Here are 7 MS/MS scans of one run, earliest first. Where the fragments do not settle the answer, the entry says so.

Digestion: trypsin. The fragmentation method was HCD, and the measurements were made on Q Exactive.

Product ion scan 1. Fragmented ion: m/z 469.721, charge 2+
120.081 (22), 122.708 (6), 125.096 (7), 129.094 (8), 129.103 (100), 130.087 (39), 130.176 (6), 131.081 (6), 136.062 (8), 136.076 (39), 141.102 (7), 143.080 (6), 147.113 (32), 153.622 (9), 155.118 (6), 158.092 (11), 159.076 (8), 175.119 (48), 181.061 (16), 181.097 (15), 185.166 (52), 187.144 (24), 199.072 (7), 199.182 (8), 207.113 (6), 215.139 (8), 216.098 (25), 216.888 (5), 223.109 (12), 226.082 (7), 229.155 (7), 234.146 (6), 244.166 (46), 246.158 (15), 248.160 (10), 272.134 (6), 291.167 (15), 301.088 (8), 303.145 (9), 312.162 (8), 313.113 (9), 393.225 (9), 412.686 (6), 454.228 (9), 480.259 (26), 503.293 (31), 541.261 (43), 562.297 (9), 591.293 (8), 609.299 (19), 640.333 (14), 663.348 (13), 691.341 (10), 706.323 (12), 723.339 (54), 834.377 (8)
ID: SQNESFAR
Confidence in the match: 0.99
Theoretical neutral mass: 937.4254 Da
Share of listed intensity explained: 28%
Cleavages seen: 6 of 7
Order not fixed by the main ion series: S1-Q2
Labelled peaks: 120.081: immonium F | 158.092: y1-17 | 175.119: y1 | 199.072: b2-17 | 216.098: b2 | 246.158: y2 | 313.113: b3-17 | 393.225: y3 | 480.259: y4 | 591.293: y5-18 | 609.299: y5 | 706.323: y6-17 | 723.339: y6 | 834.377: y7-17

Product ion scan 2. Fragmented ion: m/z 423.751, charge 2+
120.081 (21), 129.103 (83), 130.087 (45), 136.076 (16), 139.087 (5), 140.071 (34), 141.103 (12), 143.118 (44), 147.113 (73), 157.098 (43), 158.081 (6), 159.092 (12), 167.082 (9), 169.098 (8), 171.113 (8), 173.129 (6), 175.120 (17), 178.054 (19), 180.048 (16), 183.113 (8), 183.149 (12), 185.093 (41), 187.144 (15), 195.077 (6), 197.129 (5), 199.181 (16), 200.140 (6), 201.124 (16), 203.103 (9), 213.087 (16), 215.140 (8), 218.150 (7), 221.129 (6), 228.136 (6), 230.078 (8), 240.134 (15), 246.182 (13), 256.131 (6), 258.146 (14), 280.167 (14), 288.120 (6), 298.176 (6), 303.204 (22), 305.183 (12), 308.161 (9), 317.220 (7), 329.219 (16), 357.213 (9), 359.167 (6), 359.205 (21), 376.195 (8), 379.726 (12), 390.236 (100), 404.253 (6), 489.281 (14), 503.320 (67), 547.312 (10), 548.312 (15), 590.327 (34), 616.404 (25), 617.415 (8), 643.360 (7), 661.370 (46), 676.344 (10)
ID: ETIISGVK
Confidence in the match: 0.98
Theoretical neutral mass: 845.4858 Da
Share of listed intensity explained: 41%
Cleavages seen: 6 of 7
Order not fixed by the main ion series: E1-T2
Labelled peaks: 129.103: y1-18 | 130.087: y1-17 | 147.113: y1 | 203.103: a2 | 213.087: b2-18 | 240.134: internal-ISG-18 | 246.182: y2 | 258.146: internal-ISG | 303.204: y3 | 357.213: internal-ISGV | 390.236: y4 | 503.320: y5 | 616.404: y6

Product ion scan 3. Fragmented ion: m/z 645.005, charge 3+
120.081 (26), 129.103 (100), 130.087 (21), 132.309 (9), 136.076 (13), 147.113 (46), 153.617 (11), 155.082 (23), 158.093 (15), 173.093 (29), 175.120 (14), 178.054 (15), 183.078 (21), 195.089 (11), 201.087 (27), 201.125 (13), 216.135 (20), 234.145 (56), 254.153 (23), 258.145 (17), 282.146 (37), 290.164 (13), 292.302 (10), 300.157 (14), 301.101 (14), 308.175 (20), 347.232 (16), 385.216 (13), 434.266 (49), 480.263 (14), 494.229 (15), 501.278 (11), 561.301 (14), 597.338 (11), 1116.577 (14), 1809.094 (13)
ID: no reliable match

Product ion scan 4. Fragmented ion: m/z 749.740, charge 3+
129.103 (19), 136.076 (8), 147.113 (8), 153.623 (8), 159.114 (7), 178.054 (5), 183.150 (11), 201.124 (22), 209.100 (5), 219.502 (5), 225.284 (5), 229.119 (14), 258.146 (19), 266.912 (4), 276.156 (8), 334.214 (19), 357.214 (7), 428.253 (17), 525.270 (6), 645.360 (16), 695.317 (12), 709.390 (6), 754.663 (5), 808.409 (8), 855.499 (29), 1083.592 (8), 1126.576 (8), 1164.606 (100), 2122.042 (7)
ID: KKLDELQEVWGVEPAQLHK
Confidence in the match: 0.55
Close rivals: anything else - 0.45
Labelled peaks: 129.103: b2^2+ | 147.113: y1 | 201.124: internal-LD-28 | 229.119: internal-LD | 357.214: internal-KLD | 428.253: b7^2+ | 855.499: b7 | 1083.592: b9 | 1164.606: y10

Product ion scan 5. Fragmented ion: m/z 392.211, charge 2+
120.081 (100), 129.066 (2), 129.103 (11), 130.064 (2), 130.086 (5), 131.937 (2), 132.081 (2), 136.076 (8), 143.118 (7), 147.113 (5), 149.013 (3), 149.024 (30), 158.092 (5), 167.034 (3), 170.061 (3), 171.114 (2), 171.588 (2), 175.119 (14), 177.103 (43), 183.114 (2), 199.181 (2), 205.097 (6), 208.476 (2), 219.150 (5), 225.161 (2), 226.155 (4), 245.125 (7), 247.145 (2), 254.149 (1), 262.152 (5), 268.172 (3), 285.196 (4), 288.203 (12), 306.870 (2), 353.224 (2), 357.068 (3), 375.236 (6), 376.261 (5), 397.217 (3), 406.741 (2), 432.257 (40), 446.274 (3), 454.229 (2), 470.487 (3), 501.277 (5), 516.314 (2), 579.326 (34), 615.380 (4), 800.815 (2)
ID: GFFGISR
Confidence in the match: 0.85
Close rivals: anything else - 0.15
Theoretical neutral mass: 782.4075 Da
Share of listed intensity explained: 63%
Cleavages seen: 5 of 6
Order not fixed by the main ion series: G1-F2
Labelled peaks: 120.081: immonium F | 143.118: internal-GI-28 | 158.092: y1-17 | 171.114: internal-GI | 175.119: y1 | 177.103: a2 | 205.097: b2 | 245.125: y2-17 | 262.152: y2 | 375.236: y3 | 432.257: y4 | 579.326: y5

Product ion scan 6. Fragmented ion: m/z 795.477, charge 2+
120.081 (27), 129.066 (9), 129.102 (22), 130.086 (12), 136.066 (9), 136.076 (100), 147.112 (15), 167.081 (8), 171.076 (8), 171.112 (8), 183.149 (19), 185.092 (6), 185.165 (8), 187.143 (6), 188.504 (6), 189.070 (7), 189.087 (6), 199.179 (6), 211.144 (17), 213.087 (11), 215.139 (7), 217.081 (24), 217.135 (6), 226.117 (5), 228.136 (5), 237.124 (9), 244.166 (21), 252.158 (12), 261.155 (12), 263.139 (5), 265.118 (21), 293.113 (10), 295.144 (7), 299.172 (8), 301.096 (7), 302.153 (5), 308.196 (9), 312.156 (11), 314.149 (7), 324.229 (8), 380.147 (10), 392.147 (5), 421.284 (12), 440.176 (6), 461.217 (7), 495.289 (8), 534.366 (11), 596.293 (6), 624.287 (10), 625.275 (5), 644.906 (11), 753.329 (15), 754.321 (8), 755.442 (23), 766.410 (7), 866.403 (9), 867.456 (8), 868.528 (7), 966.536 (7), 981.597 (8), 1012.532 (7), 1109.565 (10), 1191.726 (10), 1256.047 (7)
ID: MGLPPIILPAVNINK
Confidence in the match: 0.95
Theoretical neutral mass: 1588.9375 Da
Share of listed intensity explained: 18%
Cleavages seen: 8 of 14
Order not fixed by the main ion series: M1-G2, P5-I6, P9-I13
Labelled peaks: 129.102: y1-18 | 130.086: y1-17 | 147.112: y1 | 189.070: b2 | 261.155: y2 | 302.153: b3 | 644.906: y12^2+ | 755.442: y7 | 868.528: y8 | 981.597: y9 | 1191.726: y11

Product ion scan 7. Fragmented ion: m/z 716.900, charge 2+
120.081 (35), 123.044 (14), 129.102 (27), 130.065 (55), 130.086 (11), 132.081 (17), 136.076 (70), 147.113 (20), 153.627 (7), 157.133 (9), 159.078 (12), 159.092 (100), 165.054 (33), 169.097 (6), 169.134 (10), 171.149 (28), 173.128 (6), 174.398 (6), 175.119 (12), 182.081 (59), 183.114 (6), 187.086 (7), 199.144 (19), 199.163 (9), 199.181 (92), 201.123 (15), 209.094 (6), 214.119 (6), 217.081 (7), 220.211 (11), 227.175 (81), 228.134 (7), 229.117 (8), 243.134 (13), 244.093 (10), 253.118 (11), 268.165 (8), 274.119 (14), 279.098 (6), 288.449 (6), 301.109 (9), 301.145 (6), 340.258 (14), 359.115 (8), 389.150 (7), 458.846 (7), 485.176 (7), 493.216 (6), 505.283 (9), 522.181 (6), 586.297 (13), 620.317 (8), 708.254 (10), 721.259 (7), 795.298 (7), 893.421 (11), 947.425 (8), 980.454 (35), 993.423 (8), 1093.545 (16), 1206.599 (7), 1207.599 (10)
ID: LIIISC[Carbamidomethyl]LDNMIK
Confidence in the match: 0.95
Theoretical neutral mass: 1431.7829 Da
Share of listed intensity explained: 32%
Cleavages seen: 7 of 11
Order not fixed by the main ion series: C6-L7, N9-I11
Labelled peaks: 129.102: y1-18 | 130.086: y1-17 | 147.113: y1 | 199.181: a2 | 227.175: b2 | 340.258: b3 | 389.150: internal-C[Carbamidomethyl]LD | 505.283: y4 | 620.317: y5 | 893.421: y7 | 980.454: y8 | 1093.545: y9 | 1206.599: y10 | 1207.599: y10 isotope